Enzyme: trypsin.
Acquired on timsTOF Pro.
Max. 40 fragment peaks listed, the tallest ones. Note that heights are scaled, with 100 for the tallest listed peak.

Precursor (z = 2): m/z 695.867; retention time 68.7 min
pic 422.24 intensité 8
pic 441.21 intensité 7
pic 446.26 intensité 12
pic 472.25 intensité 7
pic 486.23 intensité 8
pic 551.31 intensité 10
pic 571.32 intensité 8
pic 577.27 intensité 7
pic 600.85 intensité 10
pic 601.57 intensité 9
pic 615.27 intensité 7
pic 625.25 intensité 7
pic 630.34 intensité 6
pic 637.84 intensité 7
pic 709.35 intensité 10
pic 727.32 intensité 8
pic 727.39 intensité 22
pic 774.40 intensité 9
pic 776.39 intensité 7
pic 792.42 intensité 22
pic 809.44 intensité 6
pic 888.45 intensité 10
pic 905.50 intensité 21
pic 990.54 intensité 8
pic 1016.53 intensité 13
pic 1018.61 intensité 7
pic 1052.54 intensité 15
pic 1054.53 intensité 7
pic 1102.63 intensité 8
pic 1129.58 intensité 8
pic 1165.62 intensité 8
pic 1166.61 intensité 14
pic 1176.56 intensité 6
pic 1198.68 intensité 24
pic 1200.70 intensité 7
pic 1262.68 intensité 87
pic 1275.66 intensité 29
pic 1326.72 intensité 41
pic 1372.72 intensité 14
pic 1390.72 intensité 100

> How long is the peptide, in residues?
The peptide has 12 residues.

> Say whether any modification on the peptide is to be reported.
Yes; carbamidomethylation on the N-terminus and oxidation on M4.

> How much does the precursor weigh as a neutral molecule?
Neutral mass: 1389.719 Da; formula: (m/z − 1.00728) × 2.

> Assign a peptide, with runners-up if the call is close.
[Carbamidomethyl]-APLM[Oxidation]LQFAALDK
Posterior probability: 85%
Alternatives: none

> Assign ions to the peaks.
m/z 1262.68: y11
m/z 1198.68: y11-CH4SO
m/z 792.42: y7
m/z 727.39: b6
m/z 905.50: y8
m/z 1052.54: y9
m/z 1016.53: b9
m/z 446.26: y4
m/z 774.40: y7-H2O
m/z 486.23: b4
m/z 1129.58: b10
m/z 1165.62: y10
m/z 422.24: b4-CH4SO

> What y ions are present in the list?
y4, y7, y8, y9, y10 and y11.

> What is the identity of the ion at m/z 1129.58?
The signal at m/z 1129.58 is annotated b10: the first 10 residues (APLMLQFAAL), charge 1+.

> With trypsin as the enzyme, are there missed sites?
None were missed.

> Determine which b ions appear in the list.
b4, b6, b9 and b10.